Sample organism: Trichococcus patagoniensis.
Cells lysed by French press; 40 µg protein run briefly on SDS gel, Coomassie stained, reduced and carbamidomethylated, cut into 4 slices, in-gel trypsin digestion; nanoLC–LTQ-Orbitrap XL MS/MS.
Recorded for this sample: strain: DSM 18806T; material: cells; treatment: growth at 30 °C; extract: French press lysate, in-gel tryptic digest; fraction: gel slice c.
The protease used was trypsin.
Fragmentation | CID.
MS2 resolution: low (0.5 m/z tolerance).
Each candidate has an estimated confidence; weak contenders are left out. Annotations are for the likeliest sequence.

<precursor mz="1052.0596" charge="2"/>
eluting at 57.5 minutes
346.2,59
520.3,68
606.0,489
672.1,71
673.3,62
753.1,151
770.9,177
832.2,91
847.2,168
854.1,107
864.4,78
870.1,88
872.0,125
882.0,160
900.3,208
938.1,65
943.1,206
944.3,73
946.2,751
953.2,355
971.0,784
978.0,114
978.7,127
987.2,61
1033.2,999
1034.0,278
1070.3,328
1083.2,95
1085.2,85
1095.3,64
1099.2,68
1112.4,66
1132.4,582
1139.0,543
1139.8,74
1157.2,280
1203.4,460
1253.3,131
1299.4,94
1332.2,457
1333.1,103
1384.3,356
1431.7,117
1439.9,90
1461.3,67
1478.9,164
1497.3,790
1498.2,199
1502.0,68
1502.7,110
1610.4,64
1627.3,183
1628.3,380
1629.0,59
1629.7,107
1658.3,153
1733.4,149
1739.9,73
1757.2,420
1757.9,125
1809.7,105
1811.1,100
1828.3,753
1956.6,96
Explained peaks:
606.0 → y6
832.2 → y8
946.2 → y9
1033.2 → y10
1132.4 → y11
1203.4 → y12
1332.2 → y13
1431.7 → y14
1502.7 → y15
672.1 → b7
900.3 → b9
971.0 → b10
1070.3 → b11
1157.2 → b12
1384.3 → b14
1956.6 → b20
753.1 → b8-H2O
1253.3 → b13-H2O
1610.4 → b16-H2O
953.2 → y19++ or b10-H2O
1034.0 → y10 13C
1333.1 → y13 13C
Assignment: VVTATEAVEAVSNILMEAGAK - very high
Modified residues: none
Formula: C90H155N23O32S
Calculated mass: 2102.0929 Da
Explained intensity: 52%
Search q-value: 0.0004
Protein match: Ribosomal protein L11 methyltransferase (prmA, A0A2T5IKE9)
Position in protein: 8-28
Neutral mass: 2102.105 Da
Residues whose order the peaks leave open: V1-E6, M16-A20